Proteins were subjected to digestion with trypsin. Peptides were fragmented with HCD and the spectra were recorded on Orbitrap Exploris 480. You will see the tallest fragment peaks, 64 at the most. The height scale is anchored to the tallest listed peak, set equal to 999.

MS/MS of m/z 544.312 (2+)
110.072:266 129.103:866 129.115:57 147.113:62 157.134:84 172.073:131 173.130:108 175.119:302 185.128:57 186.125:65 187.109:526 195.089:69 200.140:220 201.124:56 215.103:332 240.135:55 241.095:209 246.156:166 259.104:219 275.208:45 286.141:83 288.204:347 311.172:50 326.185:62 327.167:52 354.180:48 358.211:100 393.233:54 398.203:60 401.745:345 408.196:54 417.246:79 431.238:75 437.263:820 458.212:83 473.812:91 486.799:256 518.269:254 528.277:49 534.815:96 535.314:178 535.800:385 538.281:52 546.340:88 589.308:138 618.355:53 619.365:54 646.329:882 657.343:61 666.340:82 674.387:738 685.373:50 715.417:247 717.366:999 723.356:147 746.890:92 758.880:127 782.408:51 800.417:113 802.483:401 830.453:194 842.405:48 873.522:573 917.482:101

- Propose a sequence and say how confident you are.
  DVAKEKELR
Probability: 0.99
Other possibilities: none close

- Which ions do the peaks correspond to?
  * 175.12 = y1
* 288.20 = y2
* 417.25 = y3
* 674.39 = y5
* 802.48 = y6
* 401.75 = y6^2
* 873.52 = y7
* 437.26 = y7^2
* 486.80 = y8^2
* 215.10 = b2
* 286.14 = b3
* 800.42 = b7
* 393.23 = y6-NH3^2
* 782.41 = b7-H2O
* 187.11 = a2
* 535.80 = prec-NH3^2
* 200.14 = AK internal
* 129.12 = immonium R

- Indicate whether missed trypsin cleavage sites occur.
  2 found, after K4 and K6.

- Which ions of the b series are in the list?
  b2, b3 and b7.